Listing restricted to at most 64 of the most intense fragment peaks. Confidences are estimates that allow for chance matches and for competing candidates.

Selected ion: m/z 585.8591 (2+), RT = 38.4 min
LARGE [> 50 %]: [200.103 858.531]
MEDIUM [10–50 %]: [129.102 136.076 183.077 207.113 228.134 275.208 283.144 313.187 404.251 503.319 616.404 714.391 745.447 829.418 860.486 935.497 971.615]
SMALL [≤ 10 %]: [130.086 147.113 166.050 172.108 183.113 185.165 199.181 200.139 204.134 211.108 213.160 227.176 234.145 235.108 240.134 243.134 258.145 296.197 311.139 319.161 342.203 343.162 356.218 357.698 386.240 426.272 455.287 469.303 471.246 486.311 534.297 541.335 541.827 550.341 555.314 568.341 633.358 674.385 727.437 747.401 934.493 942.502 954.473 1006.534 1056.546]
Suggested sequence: AQILEIVEKK (99%)
Chemical formula: C53H95N13O16
Calculated monoisotopic mass: 1169.7020 Da
Error: +1.4 ppm
Matched intensity: 60%
Bond coverage: 9 of 9
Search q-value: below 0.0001
Source protein: Large ribosomal subunit protein uL11 (rplK, A0AA86E1H4)
Order not fixed by the main ion series: none
Peak identities:
b2	200.103
y7	858.531
y8	971.615
y6	745.447
b2-NH3	183.077
b3	313.187
y2	275.208
y5	616.404
y1-H2O	129.102
y4	503.319
y3	404.251
int(ILE)	356.218
y1	147.113
y9-NH3(2+)	541.827
y8(2+)	486.311
y9-H2O(2+)	541.335
int(EK-H2O)	240.134
int(LE)	243.134
y3-H2O	386.240
int(LEIV)	455.287
int(IL-CO)	199.181
a2	172.108
int(IL)	227.176
y6-H2O	727.437
int(IV-CO)	185.165
b5	555.314
y1-NH3	130.086
int(IV)	213.160
int(ILEI)	469.303
int(EK)	258.145
int(EIVE)	471.246
int(EIV)	342.203
y9(2+)	550.341
b4	426.272
Probable second peptide in the scan: INIDPNSGAIR, charge 2, m/z 585.32; its peaks: b2 228.134, y7 714.391, y8 829.418, y9 942.502, y10 1056.546

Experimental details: The study's record names Sulfurospirillum multivorans and Sulfurospirillum cavolei NBRC 109482. Conditions of this sample: material: cells; extract: crude extract, short SDS gel cleanup. The enzyme used for digestion was trypsin. Tandem mass spectra were obtained on Orbitrap Fusion by means of HCD fragmentation.